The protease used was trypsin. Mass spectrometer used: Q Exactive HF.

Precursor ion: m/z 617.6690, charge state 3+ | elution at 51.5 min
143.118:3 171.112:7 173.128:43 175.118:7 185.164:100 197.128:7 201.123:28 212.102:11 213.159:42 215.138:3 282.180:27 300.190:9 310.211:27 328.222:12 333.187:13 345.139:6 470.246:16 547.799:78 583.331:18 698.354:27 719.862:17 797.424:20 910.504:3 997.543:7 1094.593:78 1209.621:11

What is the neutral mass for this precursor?
Result 1849.985 Da; calc: (m/z − 1.00728) × 3.

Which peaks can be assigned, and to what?
175.118: y1
333.187: y3
470.246: y4
583.331: y5
698.354: y6
797.424: y7
910.504: y8
997.543: y9
1094.593: y10
547.799: y10++
1209.621: y11
719.862: y14++
213.159: b2
300.190: b3
282.180: b3-H2O
185.164: a2
143.118: int IG-CO
171.112: int IG
173.128: int SI-CO
201.123: int SI
345.139: int GTAD

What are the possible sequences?
IVSIGTADPSLVDIHGTR
P(correct): 99%

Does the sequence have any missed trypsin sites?
No missed sites.

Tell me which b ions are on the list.
b2 and b3.

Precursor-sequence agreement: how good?
With a calculated m/z of 617.6705, the error comes to -2.5 ppm.